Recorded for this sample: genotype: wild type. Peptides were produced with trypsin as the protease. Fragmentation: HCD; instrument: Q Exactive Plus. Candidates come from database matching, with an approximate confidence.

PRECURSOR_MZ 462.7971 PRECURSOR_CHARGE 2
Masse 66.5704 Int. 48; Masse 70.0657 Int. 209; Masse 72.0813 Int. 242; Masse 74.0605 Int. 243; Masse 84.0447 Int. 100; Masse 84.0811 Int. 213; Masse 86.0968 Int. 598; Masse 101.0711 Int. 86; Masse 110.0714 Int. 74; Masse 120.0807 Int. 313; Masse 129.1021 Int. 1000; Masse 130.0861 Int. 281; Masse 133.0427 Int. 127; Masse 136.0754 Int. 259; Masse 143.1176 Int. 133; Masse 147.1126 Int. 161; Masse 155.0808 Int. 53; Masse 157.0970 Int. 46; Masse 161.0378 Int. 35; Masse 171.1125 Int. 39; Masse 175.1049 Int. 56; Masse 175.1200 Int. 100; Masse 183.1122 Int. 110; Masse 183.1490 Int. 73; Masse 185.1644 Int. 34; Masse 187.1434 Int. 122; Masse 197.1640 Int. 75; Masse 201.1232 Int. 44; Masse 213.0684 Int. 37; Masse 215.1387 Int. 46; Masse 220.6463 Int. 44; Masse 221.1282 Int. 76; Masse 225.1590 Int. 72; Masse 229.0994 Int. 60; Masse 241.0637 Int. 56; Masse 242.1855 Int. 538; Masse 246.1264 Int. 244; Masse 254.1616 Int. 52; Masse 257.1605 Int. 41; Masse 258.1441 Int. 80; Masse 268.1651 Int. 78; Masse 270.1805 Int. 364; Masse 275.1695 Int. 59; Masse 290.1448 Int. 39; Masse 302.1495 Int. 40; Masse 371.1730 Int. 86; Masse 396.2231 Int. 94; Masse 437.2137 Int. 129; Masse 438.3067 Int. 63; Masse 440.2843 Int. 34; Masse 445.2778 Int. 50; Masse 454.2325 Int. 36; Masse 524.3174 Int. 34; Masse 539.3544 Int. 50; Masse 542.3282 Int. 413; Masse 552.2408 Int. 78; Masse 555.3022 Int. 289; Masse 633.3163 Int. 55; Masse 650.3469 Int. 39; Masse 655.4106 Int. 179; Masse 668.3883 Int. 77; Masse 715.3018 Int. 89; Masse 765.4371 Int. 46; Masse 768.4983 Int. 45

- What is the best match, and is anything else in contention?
  (+57.02)-VLLPGLQK
Estimated probability: 0.85
Competing matches: none close

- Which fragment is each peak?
  - 129.1021: a1
- 86.0968: immonium L/I
- 242.1855: a2
- 542.3282: y5
- 270.1805: b2
- 130.0861: y1-17
- 72.0813: immonium V
- 84.0811: immonium K-17
- 70.0657: immonium P
- 655.4106: y6
- 147.1126: y1
- 143.1176: int(GL-28)
- 84.0447: immonium Q-17
- 396.2231: int(PGLQ)
- 101.0711: immonium Q
- 258.1441: y2-17
- 268.1651: int(LPG)
- 275.1695: y2
- 155.0808: int(PG)
- 445.2778: y4
- 157.0970: b1
- 768.4983: y7
- 257.1605: y2-18
- 171.1125: int(GL)

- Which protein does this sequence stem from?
  Fumarate hydratase, mitochondrial (Fh, P97807), residues 203 to 210.

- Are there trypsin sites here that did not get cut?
  No missed sites.

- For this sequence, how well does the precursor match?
  Using the theoretical m/z of 462.7975, one obtains an error of -0.8 ppm.

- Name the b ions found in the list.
  b1 and b2.